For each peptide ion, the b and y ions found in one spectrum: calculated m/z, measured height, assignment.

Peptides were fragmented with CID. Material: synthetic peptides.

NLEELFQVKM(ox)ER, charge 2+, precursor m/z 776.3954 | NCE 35
304.162 5 y(2)
357.177 14 b(3)
451.197 33 y(3)
477.247 5 y(7)^2
486.219 24 b(4)
533.789 14 y(8)^2
579.292 52 y(4)
598.311 33 y(9)^2
599.304 24 b(5)
662.832 57 y(10)^2
678.360 95 y(5)
719.374 19 y(11)^2
746.372 33 b(6)
806.419 48 y(6)
874.430 29 b(7)
953.487 100 y(7)
973.499 24 b(8)
1066.571 48 y(8)
1195.614 29 y(9)
1324.657 24 y(10)
1377.672 19 b(11)

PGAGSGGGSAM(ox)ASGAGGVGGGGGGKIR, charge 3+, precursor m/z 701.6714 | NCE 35
226.119 2 b(3)
283.140 2 b(4)
288.203 2 y(2)
322.696 5 y(7)^2
351.206 8 y(8)^2
370.172 8 b(5)
379.717 25 y(9)^2
427.194 5 b(6)
429.251 8 y(10)^2
457.762 5 y(11)^2
473.319 5 y(4)
486.273 18 y(12)^2
521.791 22 y(13)^2
530.341 5 y(5)
541.237 2 b(8)
550.302 8 y(14)^2
587.362 10 y(6)
593.818 8 y(15)^2
628.269 8 b(9)
629.337 12 y(16)^2
644.384 15 y(7)
738.373 2 y(18)^2
758.427 100 y(9)
781.889 8 y(19)^2
810.400 12 y(20)^2
838.910 20 y(21)^2
846.341 12 b(11)
857.495 10 y(10)
867.421 48 y(22)^2
908.406 8 b(25)^2
910.937 20 y(23)^2
914.517 10 y(11)
917.378 8 b(12)
939.448 38 y(24)^2
964.948 8 b(26)^2
971.538 27 y(12)
974.966 20 y(25)^2
1003.477 20 y(26)^2
1004.410 8 b(13)
1042.575 2 y(13)
1061.432 5 b(14)
1099.597 5 y(14)
1132.469 5 b(15)
1186.629 2 y(15)
1246.512 8 b(17)
1345.580 5 b(18)

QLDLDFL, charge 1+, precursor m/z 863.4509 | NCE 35
279.170 3 y(2)
357.177 6 b(3)
394.197 3 y(3)
470.261 11 b(4)
507.281 3 y(4)
585.288 36 b(5)
622.308 9 y(5)
732.356 100 b(6)

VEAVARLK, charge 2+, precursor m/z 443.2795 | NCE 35
147.113 3 y(1)
229.118 45 b(2)
260.197 3 y(2)
300.155 24 b(3)
313.685 14 b(6)^2
329.224 40 y(6)^2
370.227 2 b(7)^2
393.745 27 y(7)^2
399.224 4 b(4)
416.298 9 y(3)
470.261 2 b(5)
487.335 40 y(4)
586.404 27 y(5)
626.362 20 b(6)
657.441 100 y(6)
739.446 8 b(7)
786.483 7 y(7)

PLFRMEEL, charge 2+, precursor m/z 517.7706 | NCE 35
211.144 17 b(2)
261.145 4 y(2)
358.213 3 b(3)
387.702 13 b(6)^2
390.187 3 y(3)
452.223 100 b(7)^2
469.244 1 y(7)^2
645.354 6 b(5)
677.329 9 y(5)
774.397 26 b(6)
824.397 74 y(6)
903.439 26 b(7)
937.481 14 y(7)

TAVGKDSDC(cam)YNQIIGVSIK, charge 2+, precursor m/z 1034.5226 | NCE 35
329.182 2 b(4)
347.229 24 y(3)
446.297 5 y(4)
457.277 6 b(5)
503.319 56 y(5)
572.304 17 b(6)
606.253 1 b(11)^2
616.403 34 y(6)
647.845 1 y(11)^2
659.336 7 b(7)
670.283 7 b(12)^2
726.825 6 b(13)^2
729.487 17 y(7)
748.874 3 y(13)^2
774.363 58 b(8)
783.367 5 b(14)^2
806.388 2 y(14)^2
811.878 3 b(15)^2
857.545 9 y(8)
861.412 4 b(16)^2
870.435 15 y(15)^2
898.946 70 y(16)^2
904.928 2 b(17)^2
934.393 8 b(9)
948.480 61 y(17)^2
961.470 4 b(18)^2
971.588 23 y(9)
983.999 6 y(18)^2
1097.457 10 b(10)
1134.652 14 y(10)
1211.500 8 b(11)
1294.682 100 y(11)
1339.558 10 b(12)
1409.709 16 y(12)
1452.642 25 b(13)
1496.741 36 y(13)
1565.726 34 b(14)
1611.768 43 y(14)
1622.748 4 b(15)
1721.816 32 b(16)
1739.863 2 y(15)
1796.885 4 y(16)
1808.848 4 b(17)
1921.932 2 b(18)

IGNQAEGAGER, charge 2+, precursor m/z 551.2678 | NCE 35
171.113 2 b(2)
175.119 5 y(1)
285.156 11 b(3)
304.162 3 y(2)
361.183 38 y(3)
409.194 3 y(8)^2
413.214 27 b(4)
432.220 13 y(4)
466.215 37 y(9)^2
484.251 22 b(5)
489.242 76 y(5)
494.726 14 y(10)^2
613.294 15 b(6)
618.284 78 y(6)
670.315 3 b(7)
689.321 100 y(7)
741.353 7 b(8)
817.380 23 y(8)
927.417 7 b(10)
931.423 6 y(9)
988.444 19 y(10)

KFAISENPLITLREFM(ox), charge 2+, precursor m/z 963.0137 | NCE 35
347.208 2 b(3)
442.164 5 y(3)
460.292 12 b(4)
547.324 5 b(5)
598.265 21 y(4)
676.366 19 b(6)
711.349 16 y(5)
742.435 7 b(13)^2
790.409 28 b(7)
806.956 9 b(14)^2
812.397 95 y(6)
880.491 47 b(15)^2
887.462 5 b(8)
898.966 5 y(15)^2
925.481 23 y(7)
1000.546 14 b(9)
1038.565 7 y(8)
1113.630 51 b(10)
1135.618 100 y(9)
1214.678 9 b(11)
1249.661 47 y(10)
1327.762 12 b(12)
1378.703 14 y(11)
1465.736 42 y(12)
1483.863 2 b(13)
1578.820 12 y(13)
1649.857 12 y(14)
1796.925 2 y(15)

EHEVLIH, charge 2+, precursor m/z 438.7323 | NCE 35
156.077 70 y(1)
267.109 35 b(2)
269.161 21 y(2)
361.198 4 b(6)^2
374.211 41 y(6)^2
382.245 53 y(3)
396.151 12 b(3)
481.313 37 y(4)
495.220 5 b(4)
608.304 13 b(5)
610.356 100 y(5)
721.388 35 b(6)

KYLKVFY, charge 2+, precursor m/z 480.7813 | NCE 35
182.081 16 y(1)
267.176 2 b(4)^2
278.660 2 y(4)^2
292.166 20 b(2)
316.710 1 b(5)^2
329.150 30 y(2)
390.244 30 b(6)^2
405.250 15 b(3)
416.734 4 y(6)^2
428.218 7 y(3)
533.345 9 b(4)
556.313 13 y(4)
632.413 18 b(5)
669.397 89 y(5)
779.481 22 b(6)
832.460 100 y(6)

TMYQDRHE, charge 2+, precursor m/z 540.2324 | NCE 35
233.095 21 b(2)
285.119 14 y(2)
396.159 5 b(3)
398.176 2 b(6)^2
424.188 100 y(6)^2
441.220 27 y(3)
466.706 48 b(7)^2
489.709 22 y(7)^2
524.217 5 b(4)
556.247 33 y(4)
639.244 15 b(5)
684.306 43 y(5)
795.345 7 b(6)
847.369 57 y(6)
932.404 22 b(7)

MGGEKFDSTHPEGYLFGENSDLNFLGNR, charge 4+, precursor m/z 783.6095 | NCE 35
289.162 3 y(2)
303.672 1 y(5)^2
346.183 19 y(3)
417.235 2 y(7)^2
459.267 23 y(4)
503.228 2 b(5)
518.265 3 y(9)^2
545.735 2 b(10)^2
575.286 5 y(10)^2
599.603 9 b(16)^3
606.336 22 y(5)
618.610 5 b(17)^3
650.297 3 b(6)
661.625 4 b(18)^3
668.318 3 y(12)^2
687.293 2 b(13)^2
699.639 6 b(19)^3
720.379 32 y(6)
727.012 6 y(19)^3
728.649 41 b(20)^3
741.852 5 y(13)^2
760.694 2 y(20)^3
765.324 7 b(7)
766.992 22 b(21)^3
768.825 7 b(14)^2
789.705 2 y(21)^3
804.686 10 b(22)^3
825.367 30 b(15)^2
828.047 1 y(22)^3
833.463 15 y(7)
842.701 14 b(23)^3
877.070 4 y(23)^3
879.926 4 y(15)^2
891.724 100 b(24)^3
898.901 45 b(16)^2
908.437 3 y(16)^2
919.768 2 y(24)^3
927.412 17 b(17)^2
929.418 35 b(25)^3
948.490 22 y(8)
962.782 2 y(25)^3
981.790 2 y(26)^3
986.440 6 b(27)^3
991.933 34 b(18)^2
1035.522 7 y(9)
1048.955 13 b(19)^2
1092.471 3 b(20)^2
1149.565 30 y(10)
1206.526 2 b(22)^2
1263.547 6 b(23)^2
1337.082 4 b(24)^2

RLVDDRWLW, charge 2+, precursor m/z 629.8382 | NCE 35
205.097 5 y(1)
270.192 1 b(2)
300.161 2 b(5)^2
318.181 3 y(2)
369.261 7 b(3)
378.212 14 b(6)^2
471.251 9 b(7)^2
484.288 100 b(4)
504.261 1 y(3)
527.793 34 b(8)^2
551.788 3 y(8)^2
599.315 42 b(5)
660.362 39 y(4)
755.416 3 b(6)
775.389 96 y(5)
890.416 5 y(6)
989.484 4 y(7)
1054.579 2 b(8)
1102.568 7 y(8)